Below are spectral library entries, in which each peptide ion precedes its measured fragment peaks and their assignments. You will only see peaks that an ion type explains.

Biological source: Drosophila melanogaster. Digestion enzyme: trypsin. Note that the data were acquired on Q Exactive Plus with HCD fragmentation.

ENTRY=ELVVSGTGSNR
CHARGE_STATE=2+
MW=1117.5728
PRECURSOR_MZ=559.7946
M/Z          int          assignment
======================================
84.0450      94           immonium E-H2O
86.0971      180          immonium L/I
87.0559      56           immonium N
102.0554     62           a1
171.1494     132          VV-CO internal
175.1192     87           y1
187.1078     54           VS internal
199.1443     94           VV internal
215.1393     450          a2
225.1236     106          b2-H2O
243.1342     746          b2
324.1920     242          b3-H2O
342.2026     371          b3
423.2602     50           b4-H2O
433.2159     113          y4
534.2639     72           y5
591.2849     364          y6
660.3042     62           y7-H2O
678.3168     999          y7
777.3853     641          y8
876.4537     267          y9
Probability correct: 99%

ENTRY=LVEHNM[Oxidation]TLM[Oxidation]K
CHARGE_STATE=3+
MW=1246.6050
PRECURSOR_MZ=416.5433
M/Z          int          assignment
======================================
102.0555     211          immonium E
110.0718     175          immonium H
129.1026     409          y1-H2O
130.0866     100          y1-NH3
147.1130     228          y1
185.1651     999          a2
213.1599     210          b2
230.1504     86           y2-CH4SO
294.1485     208          y2
366.1772     63           VEH internal
421.7136     232          y7-CH4SO++
453.7128     380          y7++
486.2348     254          y8-CH4SO++
508.2810     91           y4
509.2291     464          y8-H2O++
518.2338     293          y8++
535.7694     407          y9-CH4SO++
567.7686     553          y9++
705.3600     158          y6-CH4SO
769.3586     169          y6
Probability correct: 99%

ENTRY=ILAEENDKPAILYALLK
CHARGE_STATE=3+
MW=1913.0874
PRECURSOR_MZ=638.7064
M/Z          int          assignment
======================================
136.0758     63           immonium Y
147.1128     79           y1
157.1337     29           LA-CO internal
173.0925     22           AE-CO internal
185.1282     55           LA internal
187.1441     54           y3++
199.1806     675          a2
201.0870     47           AE internal
227.1754     336          b2
260.1969     73           y2
298.2128     48           b3
373.2814     35           y3
444.3181     36           y4
501.3224     29           y9++
607.3813     62           y5
679.9072     35           y12++
720.4662     74           y6
735.4237     25           y13-H2O++
735.9241     31           y13-H2O++ iso1
744.4275     101          y13++
799.9442     27           y14-H2O++
808.9479     137          y14++
833.5502     31           y7
835.9573     26           y15-NH3++
844.4670     999          y15++
901.0089     351          y16++
1001.6400    263          y9
1081.5588    25           b10
1129.7341    39           y10
Probability correct: 99%

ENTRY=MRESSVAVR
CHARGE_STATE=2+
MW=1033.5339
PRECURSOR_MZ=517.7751
M/Z          int          assignment
======================================
72.0816      438          immonium V
84.0451      131          immonium E-H2O
102.0554     101          immonium E
104.0534     193          immonium M
158.0927     153          y1-NH3
175.1192     999          y1
257.1611     104          y2-NH3
271.1222     200          b2-NH3
288.1491     125          b2
508.7675     194          precursor-H2O++
509.2628     330          precursor-NH3++
618.3551     101          y6
747.4019     259          y7
761.3617     233          b7
832.4348     118          a8
860.4293     300          b8
Probability correct: 99%

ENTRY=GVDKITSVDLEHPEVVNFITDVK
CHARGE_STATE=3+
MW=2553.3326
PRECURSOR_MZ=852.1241
M/Z          int          assignment
======================================
244.1294     355          a3
246.1814     341          y2
382.2097     81           b4-H2O
400.2203     208          b4
462.2564     109          y4
495.2930     145          b5-H2O
513.3037     537          b5
614.3526     132          b6
630.8463     184          y11++
647.8363     290          b12++
699.3760     156          y12++
761.7471     123          y20+++
800.0884     184          y21+++
820.4437     180          y14++
846.1147     137          precursor-H2O+++
877.9525     103          y15++
915.4796     128          b9
916.9716     123          b17++
927.4886     77           y16++
935.5250     72           y8
971.0021     221          y17++
990.5079     135          b18++
1021.5267    999          y18++
1078.0687    554          y19++
1155.0862    147          b21++
1157.6061    188          b11
1199.6340    71           y21++
1260.6852    656          y11
1294.6667    133          b12
Probability correct: 99%